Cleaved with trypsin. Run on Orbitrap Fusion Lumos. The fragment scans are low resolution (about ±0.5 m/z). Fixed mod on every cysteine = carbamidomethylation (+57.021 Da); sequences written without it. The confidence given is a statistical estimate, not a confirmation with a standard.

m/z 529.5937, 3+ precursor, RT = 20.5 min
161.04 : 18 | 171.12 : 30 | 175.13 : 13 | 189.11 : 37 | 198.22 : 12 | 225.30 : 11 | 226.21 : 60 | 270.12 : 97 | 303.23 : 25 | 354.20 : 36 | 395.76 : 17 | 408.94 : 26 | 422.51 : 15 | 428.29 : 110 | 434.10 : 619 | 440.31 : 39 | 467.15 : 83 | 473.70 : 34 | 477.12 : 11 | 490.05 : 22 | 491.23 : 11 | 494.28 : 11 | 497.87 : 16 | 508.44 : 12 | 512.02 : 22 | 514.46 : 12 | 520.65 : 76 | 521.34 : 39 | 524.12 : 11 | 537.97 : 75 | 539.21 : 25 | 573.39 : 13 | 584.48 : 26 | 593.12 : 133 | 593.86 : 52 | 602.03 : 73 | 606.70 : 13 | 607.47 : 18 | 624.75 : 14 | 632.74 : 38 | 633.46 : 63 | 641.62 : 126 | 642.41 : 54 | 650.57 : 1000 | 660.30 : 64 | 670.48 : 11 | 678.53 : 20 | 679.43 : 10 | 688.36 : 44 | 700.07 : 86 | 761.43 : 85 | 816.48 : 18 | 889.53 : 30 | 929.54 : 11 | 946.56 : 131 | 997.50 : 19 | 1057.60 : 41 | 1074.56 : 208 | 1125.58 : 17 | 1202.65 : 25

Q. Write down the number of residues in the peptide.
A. A total of 14 residues.

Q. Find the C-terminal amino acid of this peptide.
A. R = arginine.

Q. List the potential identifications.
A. STVPQQGQTGYHQR (very high)

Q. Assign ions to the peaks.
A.
m/z 650.57: y(11)²⁺
m/z 434.10: y(11)³⁺
m/z 1074.56: y(9)
m/z 593.12: y(10)-H2O²⁺
m/z 946.56: y(8)
m/z 428.29: y(11)-H2O³⁺ or y(11)-NH3³⁺
m/z 270.12: b(3)-H2O
m/z 700.07: y(12)²⁺
m/z 761.43: y(6)
m/z 467.15: y(12)³⁺
m/z 537.97: y(9)²⁺
m/z 602.03: y(10)²⁺
m/z 660.30: y(5)
m/z 1057.60: y(9)-NH3
m/z 440.31: y(3)
m/z 189.11: b(2)
m/z 473.70: y(8)²⁺
m/z 889.53: y(7)
m/z 171.12: b(2)-H2O
m/z 1202.65: y(10)
m/z 303.23: y(2)

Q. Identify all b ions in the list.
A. b2.

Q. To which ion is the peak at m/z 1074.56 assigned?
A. m/z 1074.56 is y(9): the last 9 residues (QGQTGYHQR), charge 1+.

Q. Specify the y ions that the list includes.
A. y2, y3, y5, y6, y7, y8, y9, y10, y11 and y12.

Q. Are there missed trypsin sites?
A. Count: 0.